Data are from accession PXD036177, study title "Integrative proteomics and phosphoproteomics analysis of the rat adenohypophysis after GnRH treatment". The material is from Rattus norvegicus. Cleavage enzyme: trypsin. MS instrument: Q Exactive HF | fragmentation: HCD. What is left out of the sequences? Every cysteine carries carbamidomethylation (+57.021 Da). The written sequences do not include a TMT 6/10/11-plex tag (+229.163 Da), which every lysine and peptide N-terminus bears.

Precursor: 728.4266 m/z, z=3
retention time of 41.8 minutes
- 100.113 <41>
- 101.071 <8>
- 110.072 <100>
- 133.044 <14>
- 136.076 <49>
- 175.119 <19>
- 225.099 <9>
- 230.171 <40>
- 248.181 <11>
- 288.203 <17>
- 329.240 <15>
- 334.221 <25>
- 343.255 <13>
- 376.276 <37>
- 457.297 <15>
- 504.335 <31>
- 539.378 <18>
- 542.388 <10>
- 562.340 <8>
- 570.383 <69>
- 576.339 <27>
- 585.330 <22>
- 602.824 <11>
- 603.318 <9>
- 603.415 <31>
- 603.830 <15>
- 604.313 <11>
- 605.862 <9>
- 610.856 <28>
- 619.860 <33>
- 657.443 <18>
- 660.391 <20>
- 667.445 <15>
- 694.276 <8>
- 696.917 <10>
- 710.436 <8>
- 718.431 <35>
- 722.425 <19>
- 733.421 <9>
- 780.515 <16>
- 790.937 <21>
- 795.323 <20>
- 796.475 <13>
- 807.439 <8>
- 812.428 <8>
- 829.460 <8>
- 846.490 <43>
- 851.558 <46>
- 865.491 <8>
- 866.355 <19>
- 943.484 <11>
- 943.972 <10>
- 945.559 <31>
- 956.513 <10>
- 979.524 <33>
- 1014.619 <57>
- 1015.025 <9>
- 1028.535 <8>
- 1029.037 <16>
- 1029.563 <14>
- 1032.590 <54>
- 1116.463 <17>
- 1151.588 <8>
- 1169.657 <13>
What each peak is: 110.07 (imm H), 570.38 (b4), 1014.62 (b8), 1032.59 (y7), 136.08 (imm Y), 851.56 (b7), 846.49 (y5), 230.17 (tag ion), 376.28 (y1), 718.43 (y4), 619.86 (b10++), 504.34 (y2), 945.56 (y6), 610.86 (b10-H2O++), 576.34 (b9++), 585.33 (y8++), 790.94 (b13++), 660.39 (b11-H2O++), 722.43 (precursor-H2O+++), 780.52 (b6), 329.24 (b1), 457.30 (b3), 1169.66 (y8), 542.39 (a4), 733.42 (b12++), 225.10 (HS internal), 101.07 (imm Q), 829.46 (y5-NH3), 807.44 (y12++)
Best candidate: VAGIPLAYHSVQDVQK [0.99]
PTMs: only the fixed ones
Elemental formula: C94[13C]8H165N23[15N]2O27
Calculated monoisotopic mass: 2182.2516 Da
Precursor mass error: +2.9 ppm
Explained intensity: 63%
Source protein: ADP-ribosylhydrolase ARH3 (Adprs, F7FP45)
Taxon: Rattus norvegicus
Order not fixed by the main ion series: A2-G3, P5-L6
Likely interfering peptide: LPVQECLSYATCAQCR/3 at m/z 729.02, with 175.12 (y1), 539.38 (b3), 694.28 (y5), 795.32 (y6), 796.48 (b5), 956.51 (b6), 1116.46 (y9)